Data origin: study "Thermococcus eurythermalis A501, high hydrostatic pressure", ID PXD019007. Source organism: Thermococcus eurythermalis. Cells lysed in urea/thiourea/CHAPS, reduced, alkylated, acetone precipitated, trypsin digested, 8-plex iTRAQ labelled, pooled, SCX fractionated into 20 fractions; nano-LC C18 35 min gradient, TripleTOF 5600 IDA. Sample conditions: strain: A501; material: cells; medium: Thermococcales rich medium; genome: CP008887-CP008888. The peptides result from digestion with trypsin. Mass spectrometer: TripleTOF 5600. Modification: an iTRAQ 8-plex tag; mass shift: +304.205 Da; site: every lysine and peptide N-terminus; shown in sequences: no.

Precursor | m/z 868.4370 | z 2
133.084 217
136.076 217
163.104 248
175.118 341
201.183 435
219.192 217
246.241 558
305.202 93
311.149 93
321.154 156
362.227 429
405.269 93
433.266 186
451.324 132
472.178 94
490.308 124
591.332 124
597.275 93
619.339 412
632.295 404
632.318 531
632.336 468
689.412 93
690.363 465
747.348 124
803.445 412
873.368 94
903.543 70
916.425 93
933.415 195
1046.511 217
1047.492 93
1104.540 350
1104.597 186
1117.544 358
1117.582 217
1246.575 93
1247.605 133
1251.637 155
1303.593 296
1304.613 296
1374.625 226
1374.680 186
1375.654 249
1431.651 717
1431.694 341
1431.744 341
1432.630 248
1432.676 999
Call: GAGEALWDFFYR
Conf.: 99%
Modified residues: only the fixed ones
Monoisotopic mass: 1734.8673 Da
Mass error: -4.5 ppm
Taxon: Thermococcus eurythermalis
Observed mass: 1734.859 Da
Residues whose order the peaks leave open: F10-Y11
Annotation:
  136.076 Y immonium
  175.118 y1
  321.154 y2-NH3
  362.227 b1
  405.269 a2
  433.266 b2
  591.332 a4
  619.339 b4
  632.318 y4
  690.363 b5
  747.348 y5
  803.445 b6
  933.415 y6
  1046.511 y7
  1104.540 b8
  1117.544 y8
  1246.575 y9
  1251.637 b9
  1303.593 y10
  1374.625 y11